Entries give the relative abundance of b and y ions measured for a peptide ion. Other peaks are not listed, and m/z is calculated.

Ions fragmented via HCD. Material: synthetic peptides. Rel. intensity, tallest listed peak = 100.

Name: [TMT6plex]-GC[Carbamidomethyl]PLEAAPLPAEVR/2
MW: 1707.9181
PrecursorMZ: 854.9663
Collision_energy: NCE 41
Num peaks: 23
175.12 66 y1
274.19 92 y2
287.19 47 b1
403.23 8 y3
447.22 100 b2
474.27 2 y4
544.28 13 b3
571.32 35 y5
657.36 36 b4
684.40 2 y6
781.46 51 y7
786.40 80 b5
852.49 26 y8
857.44 66 b6
923.53 53 y9
928.48 63 b7
1025.53 7 b8
1052.57 19 y10
1138.61 14 b9
1165.66 10 y11
1262.71 51 y12
1422.74 5 y13
1435.75 1 b12

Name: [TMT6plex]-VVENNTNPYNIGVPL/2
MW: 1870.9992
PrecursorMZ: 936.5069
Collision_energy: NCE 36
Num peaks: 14
229.15 100 y2
328.22 1 y3
329.24 13 b1
428.31 14 b2
557.35 14 b3
671.39 12 b4
785.44 18 b5
886.48 22 b6
1000.53 77 b7
1097.58 3 b8
1260.64 5 b9
1374.69 6 b10
1487.77 3 b11
1544.79 4 b12

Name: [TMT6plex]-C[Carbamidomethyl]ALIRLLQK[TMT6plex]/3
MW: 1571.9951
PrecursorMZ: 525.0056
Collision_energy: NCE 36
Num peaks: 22
252.67 5 y2(2+)
309.21 4 y3(2+)
376.28 74 y1
390.20 26 b1
422.26 52 b5(2+)
443.81 5 y5(2+)
461.24 41 b2
478.80 6 b6(2+)
500.35 7 y6(2+)
504.33 98 y2
535.34 9 b7(2+)
556.89 10 y7(2+)
574.32 100 b3
592.41 34 y8(2+)
599.37 18 b8(2+)
617.42 62 y3
687.41 31 b4
730.50 50 y4
843.51 2 b5
886.60 1 y5
1069.68 3 b7
1197.73 2 b8

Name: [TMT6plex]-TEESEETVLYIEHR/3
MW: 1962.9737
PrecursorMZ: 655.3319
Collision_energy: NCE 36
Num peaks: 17
175.12 47 y1
312.18 46 y2
359.19 16 y5(2+)
441.22 21 y3
460.26 7 b2
554.30 45 y4
589.30 31 b3
676.34 36 b4
717.37 100 y5
805.38 63 b5
830.45 94 y6
929.52 22 y7
934.42 46 b6
1030.57 15 y8
1035.47 43 b7
1134.54 20 b8
1159.61 5 y9

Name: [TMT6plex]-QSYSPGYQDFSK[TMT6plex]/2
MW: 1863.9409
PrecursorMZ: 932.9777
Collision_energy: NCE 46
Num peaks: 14
358.23 100 b1
376.28 30 y1
445.26 86 b2
463.31 27 y2
608.32 34 b3
610.38 29 y3
695.36 24 b4
725.40 8 y4
849.43 6 b6
853.46 3 y5
1012.49 1 b7
1016.53 2 y6
1073.55 2 y7
1170.60 3 y8

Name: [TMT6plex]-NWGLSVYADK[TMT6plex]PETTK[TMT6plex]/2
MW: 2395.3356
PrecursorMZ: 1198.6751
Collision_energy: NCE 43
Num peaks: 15
344.21 100 b1
376.28 29 y1
477.32 12 y2
530.29 32 b2
578.37 30 y3
587.31 57 b3
700.40 40 b4
707.41 8 y4
787.43 57 b5
804.47 55 y5
805.46 14 y10(2+)
886.50 13 b6
1049.56 10 b7
1161.72 18 y6
1235.63 11 b9

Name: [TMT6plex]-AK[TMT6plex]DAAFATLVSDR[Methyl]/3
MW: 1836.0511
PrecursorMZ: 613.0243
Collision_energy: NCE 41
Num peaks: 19
189.13 100 y1
301.21 15 b1
304.16 4 y2
391.19 8 y3
422.77 58 b4(2+)
458.29 17 b5(2+)
490.26 7 y4
531.82 22 b6(2+)
567.34 22 b7(2+)
603.35 7 y5
617.86 27 b8(2+)
674.41 11 b9(2+)
704.39 8 y6
723.94 3 b10(2+)
768.93 7 y12(2+)
775.43 9 y7
824.97 3 b12(2+)
922.50 5 y8
993.54 16 y9

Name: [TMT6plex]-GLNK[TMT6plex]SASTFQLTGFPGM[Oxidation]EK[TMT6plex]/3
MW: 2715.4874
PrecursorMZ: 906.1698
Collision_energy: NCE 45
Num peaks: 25
287.19 34 b1
376.28 100 y1
400.28 25 b2
403.72 5 y5(2+)
436.29 16 b4(2+)
479.81 30 b5(2+)
505.32 54 y2
514.32 32 b3
515.33 43 b6(2+)
558.84 68 b7(2+)
609.37 77 b8(2+)
652.35 4 y3
682.90 43 b9(2+)
709.38 12 y4
746.93 70 b10(2+)
803.47 12 b11(2+)
806.43 12 y5
871.58 20 b4
882.51 4 b13(2+)
958.61 20 b5
1029.65 14 b6
1116.68 14 b7
1217.73 11 b8
1364.79 7 b9
1492.85 5 b10

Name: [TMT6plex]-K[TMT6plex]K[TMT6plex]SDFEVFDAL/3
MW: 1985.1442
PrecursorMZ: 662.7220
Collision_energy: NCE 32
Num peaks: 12
132.10 31 y1
203.14 31 y2
318.17 3 y3
472.85 3 b2(2+)
573.88 53 b4(2+)
587.43 6 b1
647.41 6 b5(2+)
711.93 100 b6(2+)
761.47 66 b7(2+)
835.00 22 b8(2+)
892.51 97 b9(2+)
928.03 16 b10(2+)